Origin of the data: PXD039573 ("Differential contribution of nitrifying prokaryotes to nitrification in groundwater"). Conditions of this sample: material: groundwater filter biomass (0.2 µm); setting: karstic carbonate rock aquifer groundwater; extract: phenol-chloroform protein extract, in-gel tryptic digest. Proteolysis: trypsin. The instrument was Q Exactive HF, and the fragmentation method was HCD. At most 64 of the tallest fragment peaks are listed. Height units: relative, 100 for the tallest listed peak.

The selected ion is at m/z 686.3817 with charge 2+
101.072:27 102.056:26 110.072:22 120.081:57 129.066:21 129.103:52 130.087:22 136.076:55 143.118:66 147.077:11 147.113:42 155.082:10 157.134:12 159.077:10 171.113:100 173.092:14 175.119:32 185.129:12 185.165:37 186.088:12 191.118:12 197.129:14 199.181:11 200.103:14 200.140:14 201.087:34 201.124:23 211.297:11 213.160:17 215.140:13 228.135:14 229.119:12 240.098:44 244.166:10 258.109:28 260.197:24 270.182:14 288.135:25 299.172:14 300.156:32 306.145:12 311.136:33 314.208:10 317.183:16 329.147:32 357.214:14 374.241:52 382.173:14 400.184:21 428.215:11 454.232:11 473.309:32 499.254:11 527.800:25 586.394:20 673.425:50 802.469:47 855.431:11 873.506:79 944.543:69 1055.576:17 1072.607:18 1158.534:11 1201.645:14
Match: VAEQAAESLVNIK (confidence 0.99)
Modifications: none | Elemental formula: C59H102N16O21 | Calculated monoisotopic mass: 1370.7405 Da | Mass error: +6.0 ppm | Bonds covered: 11 of 12 | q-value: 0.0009 | Neutral mass: 1370.749 Da
Interpreted peaks:
147.113  y1
260.197  y2
374.241  y3
473.309  y4
586.394  y5
673.425  y6
802.469  y7
873.506  y8
944.543  y9
1072.607  y10
1201.645  y11
171.113  b2
300.156  b3
428.215  b4
499.254  b5
129.103  y1-18
130.087  y1-17
357.214  y3-17
1055.576  y10-17
527.800  y10-18^2
143.118  a2
173.092  int AE-28
185.165  int LV-28
200.103  int QA
200.140  int NI-28
201.087  int AE
201.124  int SL
213.160  int LV
228.135  int NI
240.098  int EQ-18
258.109  int EQ
311.136  int AEQ-18
329.147  int AEQ
400.184  int AEQA
101.072  imm(Q)
102.056  imm(E)